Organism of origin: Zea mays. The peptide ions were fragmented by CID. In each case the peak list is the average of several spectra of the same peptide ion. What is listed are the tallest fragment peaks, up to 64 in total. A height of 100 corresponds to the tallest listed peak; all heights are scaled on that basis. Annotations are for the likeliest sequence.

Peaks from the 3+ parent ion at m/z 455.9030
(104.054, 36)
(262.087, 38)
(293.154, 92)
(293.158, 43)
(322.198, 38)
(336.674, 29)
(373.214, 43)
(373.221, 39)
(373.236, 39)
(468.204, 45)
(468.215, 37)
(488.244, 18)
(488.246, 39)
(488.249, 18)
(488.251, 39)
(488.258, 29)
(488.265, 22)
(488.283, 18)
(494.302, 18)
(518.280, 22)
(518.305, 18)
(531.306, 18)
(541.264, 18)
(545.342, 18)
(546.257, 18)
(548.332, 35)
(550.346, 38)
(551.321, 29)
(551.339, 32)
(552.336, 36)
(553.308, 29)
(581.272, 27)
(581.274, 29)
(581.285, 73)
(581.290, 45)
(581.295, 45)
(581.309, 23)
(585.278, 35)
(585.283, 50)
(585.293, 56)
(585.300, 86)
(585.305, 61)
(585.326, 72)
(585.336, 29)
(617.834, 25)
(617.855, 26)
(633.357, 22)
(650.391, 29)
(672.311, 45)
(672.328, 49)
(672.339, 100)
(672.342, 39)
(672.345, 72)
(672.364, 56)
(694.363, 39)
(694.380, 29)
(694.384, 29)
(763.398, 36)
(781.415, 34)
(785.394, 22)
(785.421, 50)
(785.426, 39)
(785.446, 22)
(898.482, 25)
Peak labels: 373.221 [y3] | 488.246 [y4] | 585.300 [y5] | 293.154 [y5²⁺] | 672.328 [y6] | 336.674 [y6²⁺] | 785.421 [y7] | 898.482 [y8] | 518.280 [y9²⁺] | 617.834 [y11²⁺] | 468.204 [b4] | 581.285 [b5] | 694.363 [b6] | 781.415 [b7] | 763.398 [b7-H2O] | 488.244 [b9-H2O²⁺] | 104.054 [M immonium]
Plausible peptides:
1. MQAHLISPDTPR - very high, 99%
Modified residues: none
Elemental formula: C58H96N18O18S
Calculated mass: 1364.6871 Da
Explained intensity: 31%
Order not fixed by the main ion series: Q2-A3, T10-R12